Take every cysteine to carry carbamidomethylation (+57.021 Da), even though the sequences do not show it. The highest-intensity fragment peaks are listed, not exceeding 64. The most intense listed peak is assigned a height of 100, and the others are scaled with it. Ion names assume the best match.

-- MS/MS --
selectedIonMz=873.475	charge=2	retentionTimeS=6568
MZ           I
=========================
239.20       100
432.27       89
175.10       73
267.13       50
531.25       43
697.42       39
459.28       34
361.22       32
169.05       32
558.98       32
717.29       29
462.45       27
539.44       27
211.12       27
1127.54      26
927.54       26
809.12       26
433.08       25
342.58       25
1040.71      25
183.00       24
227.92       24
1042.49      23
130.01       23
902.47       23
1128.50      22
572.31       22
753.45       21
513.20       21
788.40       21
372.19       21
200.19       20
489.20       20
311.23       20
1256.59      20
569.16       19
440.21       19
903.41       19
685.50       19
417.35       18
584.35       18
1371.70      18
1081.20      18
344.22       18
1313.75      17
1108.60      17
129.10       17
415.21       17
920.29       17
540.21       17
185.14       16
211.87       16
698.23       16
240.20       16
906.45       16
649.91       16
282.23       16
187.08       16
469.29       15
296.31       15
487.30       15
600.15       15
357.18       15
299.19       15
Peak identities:
175.10	y1 +R
572.31	y5
685.50	y6 +L
927.54	y8 +EL
1040.71	y9 +L
1127.54	y10 +S
1256.59	y11 +E
1371.70	y12 +D
129.10	b2 +GA
227.92	b3 +V
440.21	y4-18
357.18	b4-18
200.19	a3
1128.50	y10 M+1
Ranking:
  GAVFDESLELLNAVLR	very strong, 99%
Modifications: none
Chemical formula: C78H128N20O25
Calculated mass: 1744.9359 Da
Matched intensity: 22%
Bonds covered: 10 of 15
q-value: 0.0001
Measured neutral mass: 1744.935 Da

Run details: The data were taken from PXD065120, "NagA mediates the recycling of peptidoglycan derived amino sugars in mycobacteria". Material from Mycolicibacterium smegmatis was analysed. Experimental condition: material: whole cells; medium: Middlebrook 7H9; time: mid-exponential phase (OD600 0.8); genotype: nagA deletion mutant. For digestion, trypsin was used. Data acquired on Orbitrap Fusion. Fragment m/z values are accurate only to about 0.5.